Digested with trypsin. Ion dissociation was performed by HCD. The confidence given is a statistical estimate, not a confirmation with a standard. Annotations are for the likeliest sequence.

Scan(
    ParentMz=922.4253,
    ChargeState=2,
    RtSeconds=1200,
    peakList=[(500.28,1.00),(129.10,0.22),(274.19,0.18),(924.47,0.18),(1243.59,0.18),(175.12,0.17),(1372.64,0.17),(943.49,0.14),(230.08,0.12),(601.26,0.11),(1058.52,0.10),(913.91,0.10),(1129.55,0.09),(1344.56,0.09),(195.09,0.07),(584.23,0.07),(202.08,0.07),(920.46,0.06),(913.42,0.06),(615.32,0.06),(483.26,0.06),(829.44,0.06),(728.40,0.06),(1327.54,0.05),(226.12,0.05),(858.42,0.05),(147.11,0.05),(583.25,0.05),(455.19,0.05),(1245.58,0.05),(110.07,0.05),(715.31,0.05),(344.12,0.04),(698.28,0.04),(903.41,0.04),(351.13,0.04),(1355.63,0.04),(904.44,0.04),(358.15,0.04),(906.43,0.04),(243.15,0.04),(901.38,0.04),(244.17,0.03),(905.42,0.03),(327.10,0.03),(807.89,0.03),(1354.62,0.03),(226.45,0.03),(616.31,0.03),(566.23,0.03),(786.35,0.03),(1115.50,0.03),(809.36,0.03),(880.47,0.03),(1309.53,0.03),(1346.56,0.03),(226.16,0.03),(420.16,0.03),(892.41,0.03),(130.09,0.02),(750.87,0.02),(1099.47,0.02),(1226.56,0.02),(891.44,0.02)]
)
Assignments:
175.12	y1
202.08	a2
230.08	b2
243.15	NK internal
274.19	y2
327.10	b3-17
344.12	b3
455.19	b4-17
483.26	y4-17
500.28	y4
583.25	b5-18
584.23	b5-17
601.26	b5
615.32	y5
698.28	b6-17
715.31	b6
728.40	y6
750.87	y13(2+)
786.35	b7
807.89	y14(2+)
829.44	y7
913.42	precursor-18(2+)
913.91	precursor-17(2+)
943.49	y8
1058.52	y9
1129.55	y10
1226.56	y11-17
1243.59	y11
1327.54	b12-17
1344.56	b12
1354.62	y12-18
1355.63	y12-17
1372.64	y12
Best match: NDNKENADNTLDPEVR
P(correct): 99%
Molecular formula: C73H118N24O32
Theoretical neutral mass: 1842.8344 Da
Mass error: +0.9 ppm
Intensity explained: 70%
Backbone bonds with an ion: 13 of 15
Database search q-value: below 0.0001
Measured neutral mass: 1842.836 Da
Order taken from the database: N1-D2, P13-E14